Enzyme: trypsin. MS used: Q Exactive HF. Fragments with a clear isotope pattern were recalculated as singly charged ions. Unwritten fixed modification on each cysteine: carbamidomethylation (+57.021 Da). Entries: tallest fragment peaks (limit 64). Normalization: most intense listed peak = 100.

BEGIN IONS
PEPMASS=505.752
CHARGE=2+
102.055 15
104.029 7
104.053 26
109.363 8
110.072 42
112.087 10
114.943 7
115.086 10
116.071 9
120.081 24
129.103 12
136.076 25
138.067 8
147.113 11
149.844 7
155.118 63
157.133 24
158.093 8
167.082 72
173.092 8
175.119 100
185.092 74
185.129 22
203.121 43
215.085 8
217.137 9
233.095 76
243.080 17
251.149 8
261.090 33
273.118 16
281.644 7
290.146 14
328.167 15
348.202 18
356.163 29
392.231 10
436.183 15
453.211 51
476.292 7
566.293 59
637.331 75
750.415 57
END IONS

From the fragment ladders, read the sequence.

For precursor m/z 505.752 and charge 2+: neutral mass 1009.489 Da.

y series, C-terminal end first, starting from the mass of water plus a proton (19.018):
y1 175.119: +156.101 = R
y2 290.146: +115.027 = D
y3 453.211: +163.065 = Y
y4 566.293: +113.082 = L/I
y5 637.331: +71.038 = A
y6 750.415: +113.084 = L/I
Taking the last y ion from MH+ leaves 260.08 = possibly E + M (order not shown)

Partial sequence: [gap 260.08]LALYDR. L is written for L/I.

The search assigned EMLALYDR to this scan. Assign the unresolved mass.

EM weighs 260.083, for the gap of 260.08.
Its calculated mass is 1009.490 Da, and the precursor gives 1009.489.

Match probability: 99%
Fragment ions:
- y1, 175.119
- a2, 233.095
- y5, 637.331
- y4, 566.293
- y6, 750.415
- y3, 453.211
- b2, 261.090
- b3-18, 356.163
- M immonium, 104.053
- Y immonium, 136.076
- internal LA-28, 157.133
- internal LA, 185.129
- b2-18, 243.080
- y2-17, 273.118
- a1, 102.055
- y3-17, 436.183
- y2, 290.146
- R-17 immonium, 112.087
- y1-17, 158.093